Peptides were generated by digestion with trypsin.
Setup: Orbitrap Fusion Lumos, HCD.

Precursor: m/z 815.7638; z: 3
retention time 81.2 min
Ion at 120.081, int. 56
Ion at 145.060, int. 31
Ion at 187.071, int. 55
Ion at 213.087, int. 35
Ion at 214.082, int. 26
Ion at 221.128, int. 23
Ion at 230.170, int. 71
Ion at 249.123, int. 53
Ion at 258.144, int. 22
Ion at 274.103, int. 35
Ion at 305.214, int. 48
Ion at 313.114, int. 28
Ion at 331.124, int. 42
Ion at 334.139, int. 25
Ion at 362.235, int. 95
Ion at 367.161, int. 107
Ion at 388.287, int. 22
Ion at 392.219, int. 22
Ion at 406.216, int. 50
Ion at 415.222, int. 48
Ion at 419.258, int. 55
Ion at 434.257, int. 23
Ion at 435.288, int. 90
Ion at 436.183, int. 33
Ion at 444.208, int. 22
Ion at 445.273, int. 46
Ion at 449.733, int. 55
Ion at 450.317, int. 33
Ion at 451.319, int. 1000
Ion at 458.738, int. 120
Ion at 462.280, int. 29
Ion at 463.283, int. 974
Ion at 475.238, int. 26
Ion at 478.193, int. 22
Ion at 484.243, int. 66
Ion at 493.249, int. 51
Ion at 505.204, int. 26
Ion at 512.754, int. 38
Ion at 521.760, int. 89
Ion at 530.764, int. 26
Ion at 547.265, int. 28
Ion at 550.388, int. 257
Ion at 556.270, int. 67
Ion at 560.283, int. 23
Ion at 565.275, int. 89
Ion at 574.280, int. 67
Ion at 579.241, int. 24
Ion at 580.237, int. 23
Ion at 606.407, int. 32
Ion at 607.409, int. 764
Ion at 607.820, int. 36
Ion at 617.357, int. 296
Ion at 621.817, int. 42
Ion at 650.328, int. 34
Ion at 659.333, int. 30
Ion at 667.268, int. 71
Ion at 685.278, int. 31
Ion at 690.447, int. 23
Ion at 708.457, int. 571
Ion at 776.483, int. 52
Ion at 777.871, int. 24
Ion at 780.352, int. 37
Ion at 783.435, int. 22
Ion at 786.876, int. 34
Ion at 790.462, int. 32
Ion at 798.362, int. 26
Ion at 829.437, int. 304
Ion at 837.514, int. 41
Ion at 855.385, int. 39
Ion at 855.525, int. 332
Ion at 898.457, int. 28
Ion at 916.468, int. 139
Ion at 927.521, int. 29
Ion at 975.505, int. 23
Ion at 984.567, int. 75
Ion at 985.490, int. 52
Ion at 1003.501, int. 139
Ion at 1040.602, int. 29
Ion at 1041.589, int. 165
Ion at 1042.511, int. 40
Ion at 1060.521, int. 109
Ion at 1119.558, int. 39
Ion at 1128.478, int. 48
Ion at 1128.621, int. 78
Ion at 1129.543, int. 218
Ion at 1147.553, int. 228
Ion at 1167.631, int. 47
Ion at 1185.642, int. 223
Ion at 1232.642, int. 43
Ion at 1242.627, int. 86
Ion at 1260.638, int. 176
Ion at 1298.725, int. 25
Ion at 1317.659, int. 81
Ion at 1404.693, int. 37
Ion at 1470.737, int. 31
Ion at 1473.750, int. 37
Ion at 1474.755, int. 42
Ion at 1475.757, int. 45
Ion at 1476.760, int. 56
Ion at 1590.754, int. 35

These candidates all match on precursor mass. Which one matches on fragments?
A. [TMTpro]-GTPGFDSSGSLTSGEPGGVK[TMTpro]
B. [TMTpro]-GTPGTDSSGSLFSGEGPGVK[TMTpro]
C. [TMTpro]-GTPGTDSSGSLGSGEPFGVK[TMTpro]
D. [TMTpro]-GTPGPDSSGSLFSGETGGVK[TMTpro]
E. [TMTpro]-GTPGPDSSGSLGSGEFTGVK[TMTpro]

Select E ([TMTpro]-GTPGPDSSGSLGSGEFTGVK[TMTpro]). Match counts for b and y ions: 7 for A, 7 for B, 7 for C, 15 for D and 22 for E.

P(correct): 99%
Annotated peaks:
y1: 451.319
y2: 550.388
y3: 607.409
y4: 708.457
y5: 855.525
y6: 984.567
y7: 1041.589
y8: 1128.621
y9: 1185.642
y10: 1298.725
b1: 362.235
b2: 463.283
b4: 617.357
b6: 829.437
b7: 916.468
b8: 1003.501
b9: 1060.521
b10: 1147.553
b11: 1260.638
b12: 1317.659
b13: 1404.693
b15: 1590.754
y4-H2O: 690.447
y5-H2O: 837.514
y5-H2O++: 419.258
y9-H2O: 1167.631
b2-H2O: 445.273
b7-H2O: 898.457
b8-H2O: 985.490
b10-H2O: 1129.543
b11-H2O: 1242.627
a2: 435.288
a8: 975.505
a10: 1119.558
a11: 1232.642
internal SG: 145.060
internal GE: 187.071
internal PD: 213.087
internal FT-CO: 221.128
internal FT: 249.123
internal GSL: 258.144
internal SGE: 274.103
internal GSGE: 331.124
internal GEF: 334.139
internal PGPD: 367.161
Imm-F: 120.081
intact tag: 305.214